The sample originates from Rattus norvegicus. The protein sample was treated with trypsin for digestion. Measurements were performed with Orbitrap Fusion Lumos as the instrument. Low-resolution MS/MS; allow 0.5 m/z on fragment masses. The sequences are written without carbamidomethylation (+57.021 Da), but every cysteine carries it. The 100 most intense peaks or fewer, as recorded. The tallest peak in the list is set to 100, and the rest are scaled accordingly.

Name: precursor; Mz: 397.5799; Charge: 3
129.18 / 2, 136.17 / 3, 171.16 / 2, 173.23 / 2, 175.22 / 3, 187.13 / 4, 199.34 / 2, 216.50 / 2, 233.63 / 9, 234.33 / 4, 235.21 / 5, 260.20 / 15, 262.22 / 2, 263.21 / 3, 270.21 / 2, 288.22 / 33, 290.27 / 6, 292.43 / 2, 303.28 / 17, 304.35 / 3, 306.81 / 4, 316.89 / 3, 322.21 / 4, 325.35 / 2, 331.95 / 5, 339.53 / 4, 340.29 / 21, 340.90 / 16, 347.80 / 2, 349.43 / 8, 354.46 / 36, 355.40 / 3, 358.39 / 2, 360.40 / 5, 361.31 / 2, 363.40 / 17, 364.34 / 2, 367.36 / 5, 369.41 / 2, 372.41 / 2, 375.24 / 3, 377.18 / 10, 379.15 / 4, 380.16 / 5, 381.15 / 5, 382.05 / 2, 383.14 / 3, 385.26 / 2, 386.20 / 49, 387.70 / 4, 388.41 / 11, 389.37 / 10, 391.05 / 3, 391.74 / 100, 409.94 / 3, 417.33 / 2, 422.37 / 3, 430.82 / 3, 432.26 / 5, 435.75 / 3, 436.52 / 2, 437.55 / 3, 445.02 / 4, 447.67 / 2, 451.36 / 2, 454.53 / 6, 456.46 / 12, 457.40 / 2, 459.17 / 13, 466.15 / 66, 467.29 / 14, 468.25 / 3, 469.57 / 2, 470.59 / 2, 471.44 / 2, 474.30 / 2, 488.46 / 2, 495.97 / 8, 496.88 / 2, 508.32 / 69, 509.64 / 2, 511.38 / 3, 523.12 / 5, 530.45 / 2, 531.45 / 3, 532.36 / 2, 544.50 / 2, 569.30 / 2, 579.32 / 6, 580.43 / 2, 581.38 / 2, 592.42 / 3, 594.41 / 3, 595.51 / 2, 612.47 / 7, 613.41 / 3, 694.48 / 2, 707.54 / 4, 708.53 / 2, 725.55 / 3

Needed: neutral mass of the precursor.
Mass (neutral) 1189.718 Da, computed as (m/z − 1.00728) × 3.

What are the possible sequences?
KLLVGTLYQR
Estimated probability: 99%
Next best: nothing close

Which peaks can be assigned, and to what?
136.17 imm Y; 175.22 y1; 233.63 y3^2; 303.28 y2; 340.90 y5^2; 354.46 b7-H2O^2; 363.40 b7^2; 391.74 precursor-H2O^3; 454.53 b4; 466.15 y3; 467.29 y3 13C; 511.38 b5; 579.32 y4; 580.43 y4 13C; 612.47 b6; 613.41 b6 13C; 725.55 b7